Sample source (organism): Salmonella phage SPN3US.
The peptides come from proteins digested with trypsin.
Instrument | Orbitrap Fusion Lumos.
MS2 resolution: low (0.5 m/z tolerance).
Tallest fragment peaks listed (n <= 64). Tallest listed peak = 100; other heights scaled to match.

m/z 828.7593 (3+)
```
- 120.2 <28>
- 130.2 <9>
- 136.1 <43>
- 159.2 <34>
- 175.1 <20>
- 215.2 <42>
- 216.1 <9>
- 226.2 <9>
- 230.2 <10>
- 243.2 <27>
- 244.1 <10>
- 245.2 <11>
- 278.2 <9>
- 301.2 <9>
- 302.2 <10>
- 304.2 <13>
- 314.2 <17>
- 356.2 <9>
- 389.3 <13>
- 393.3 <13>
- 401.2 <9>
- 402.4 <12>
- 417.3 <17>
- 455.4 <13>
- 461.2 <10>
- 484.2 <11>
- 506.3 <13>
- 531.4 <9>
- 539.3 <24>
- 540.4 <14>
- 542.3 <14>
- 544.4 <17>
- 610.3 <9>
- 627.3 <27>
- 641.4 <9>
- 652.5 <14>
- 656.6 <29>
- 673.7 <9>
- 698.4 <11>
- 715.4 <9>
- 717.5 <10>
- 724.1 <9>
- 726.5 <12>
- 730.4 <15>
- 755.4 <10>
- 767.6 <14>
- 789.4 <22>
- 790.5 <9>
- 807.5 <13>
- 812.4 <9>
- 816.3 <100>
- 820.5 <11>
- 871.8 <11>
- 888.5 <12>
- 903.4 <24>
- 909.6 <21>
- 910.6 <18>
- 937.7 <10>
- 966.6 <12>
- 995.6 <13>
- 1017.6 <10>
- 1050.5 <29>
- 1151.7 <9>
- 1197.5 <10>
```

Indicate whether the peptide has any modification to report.
Yes, the peptide carries oxidation on M2 and oxidation on M13.

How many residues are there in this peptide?
The peptide is 23 residues long.

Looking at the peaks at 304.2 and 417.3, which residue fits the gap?
The spacing of 113.1 matches leucine or isoleucine (L/I), whose residue mass is 113.1.

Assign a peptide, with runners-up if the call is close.
- VM(ox)GLPIVQGDFPM(ox)TGPGPQELIR | almost certain, 99%

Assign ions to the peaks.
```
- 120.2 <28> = imm(F)
- 130.2 <9> = unassigned
- 136.1 <43> = unassigned
- 159.2 <34> = unassigned
- 175.1 <20> = y1
- 215.2 <42> = unassigned
- 216.1 <9> = unassigned
- 226.2 <9> = unassigned
- 230.2 <10> = unassigned
- 243.2 <27> = unassigned
- 244.1 <10> = unassigned
- 245.2 <11> = unassigned
- 278.2 <9> = unassigned
- 301.2 <9> = unassigned
- 302.2 <10> = unassigned
- 304.2 <13> = b3
- 314.2 <17> = unassigned
- 356.2 <9> = unassigned
- 389.3 <13> = unassigned
- 393.3 <13> = unassigned
- 401.2 <9> = y3
- 402.4 <12> = unassigned
- 417.3 <17> = b4
- 455.4 <13> = y8^2
- 461.2 <10> = unassigned
- 484.2 <11> = unassigned
- 506.3 <13> = unassigned
- 531.4 <9> = unassigned
- 539.3 <24> = unassigned
- 540.4 <14> = unassigned
- 542.3 <14> = unassigned
- 544.4 <17> = unassigned
- 610.3 <9> = unassigned
- 627.3 <27> = b6
- 641.4 <9> = y5-17
- 652.5 <14> = unassigned
- 656.6 <29> = y12^2
- 673.7 <9> = unassigned
- 698.4 <11> = unassigned
- 715.4 <9> = unassigned
- 717.5 <10> = unassigned
- 724.1 <9> = unassigned
- 726.5 <12> = b7
- 730.4 <15> = unassigned
- 755.4 <10> = y6
- 767.6 <14> = unassigned
- 789.4 <22> = unassigned
- 790.5 <9> = unassigned
- 807.5 <13> = unassigned
- 812.4 <9> = y7
- 816.3 <100> = y15^2
- 820.5 <11> = unassigned
- 871.8 <11> = unassigned
- 888.5 <12> = unassigned
- 903.4 <24> = unassigned
- 909.6 <21> = y8
- 910.6 <18> = unassigned
- 937.7 <10> = unassigned
- 966.6 <12> = y9
- 995.6 <13> = unassigned
- 1017.6 <10> = unassigned
- 1050.5 <29> = y10-17
- 1151.7 <9> = unassigned
- 1197.5 <10> = unassigned
```

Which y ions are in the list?
y1, y3, y6, y7, y8, y9, y12 and y15.

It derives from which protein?
Putative virion structural protein 19 (SPN3US_0153, G5DEP6), residues 73 to 95.

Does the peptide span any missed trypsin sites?
No missed cleavages.